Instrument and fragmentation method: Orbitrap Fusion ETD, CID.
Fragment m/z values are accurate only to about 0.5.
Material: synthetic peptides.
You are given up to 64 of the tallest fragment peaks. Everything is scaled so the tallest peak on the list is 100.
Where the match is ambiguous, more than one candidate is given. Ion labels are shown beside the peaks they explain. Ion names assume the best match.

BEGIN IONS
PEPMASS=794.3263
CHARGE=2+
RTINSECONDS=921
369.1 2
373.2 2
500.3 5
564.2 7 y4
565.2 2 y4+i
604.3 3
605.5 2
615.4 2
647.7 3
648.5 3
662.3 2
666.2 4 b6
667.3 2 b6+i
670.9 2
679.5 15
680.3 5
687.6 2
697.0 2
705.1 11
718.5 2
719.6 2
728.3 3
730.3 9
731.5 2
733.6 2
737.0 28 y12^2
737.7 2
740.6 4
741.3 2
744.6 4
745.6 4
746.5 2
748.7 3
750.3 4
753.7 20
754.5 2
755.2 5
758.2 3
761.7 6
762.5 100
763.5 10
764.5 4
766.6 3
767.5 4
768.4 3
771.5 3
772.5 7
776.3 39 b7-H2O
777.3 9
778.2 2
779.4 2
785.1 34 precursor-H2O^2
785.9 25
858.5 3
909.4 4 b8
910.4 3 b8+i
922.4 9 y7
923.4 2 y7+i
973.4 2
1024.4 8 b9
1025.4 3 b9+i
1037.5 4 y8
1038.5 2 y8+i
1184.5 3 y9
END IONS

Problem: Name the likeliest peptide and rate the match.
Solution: DNSSFDKDDNQM[Oxidation]R
Probability: 0.99

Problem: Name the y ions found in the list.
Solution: y4, y7, y8, y9 and y12.

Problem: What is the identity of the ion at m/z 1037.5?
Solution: The ion y8 accounts for m/z 1037.5: the last 8 residues (DKDDNQMR), charge 1+.

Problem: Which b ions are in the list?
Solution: b6, b8 and b9.